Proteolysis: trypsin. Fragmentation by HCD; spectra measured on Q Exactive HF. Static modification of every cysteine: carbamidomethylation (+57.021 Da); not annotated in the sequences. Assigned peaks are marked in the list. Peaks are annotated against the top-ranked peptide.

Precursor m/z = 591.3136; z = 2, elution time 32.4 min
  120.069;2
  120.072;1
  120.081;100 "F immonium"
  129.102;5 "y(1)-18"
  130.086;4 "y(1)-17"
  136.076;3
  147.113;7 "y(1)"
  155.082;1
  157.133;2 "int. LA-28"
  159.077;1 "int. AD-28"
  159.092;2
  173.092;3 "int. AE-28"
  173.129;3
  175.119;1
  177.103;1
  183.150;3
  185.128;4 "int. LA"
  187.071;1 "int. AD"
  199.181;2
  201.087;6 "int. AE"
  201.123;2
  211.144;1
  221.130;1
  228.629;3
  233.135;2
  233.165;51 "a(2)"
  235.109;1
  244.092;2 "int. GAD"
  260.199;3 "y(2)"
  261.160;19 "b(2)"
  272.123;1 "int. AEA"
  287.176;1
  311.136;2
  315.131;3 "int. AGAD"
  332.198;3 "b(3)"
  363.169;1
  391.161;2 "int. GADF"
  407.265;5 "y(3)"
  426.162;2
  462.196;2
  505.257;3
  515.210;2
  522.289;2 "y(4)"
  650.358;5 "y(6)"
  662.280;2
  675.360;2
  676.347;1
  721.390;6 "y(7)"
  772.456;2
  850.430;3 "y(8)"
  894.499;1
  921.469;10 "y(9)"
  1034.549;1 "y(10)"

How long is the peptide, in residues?
11 residues long.

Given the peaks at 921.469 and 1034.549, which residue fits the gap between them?
The spacing comes out at 113.080. That corresponds to leucine or isoleucine (L/I), residue mass 113.084.

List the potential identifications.
1) FLAEAGADFIK - very high, 99%

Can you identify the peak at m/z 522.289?
Ion y(4) is the peak at m/z 522.289: the last 4 residues (DFIK), charge 1+.

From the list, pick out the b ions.
b2 and b3.

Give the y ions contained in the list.
y1, y2, y3, y4, y6, y7, y8, y9 and y10.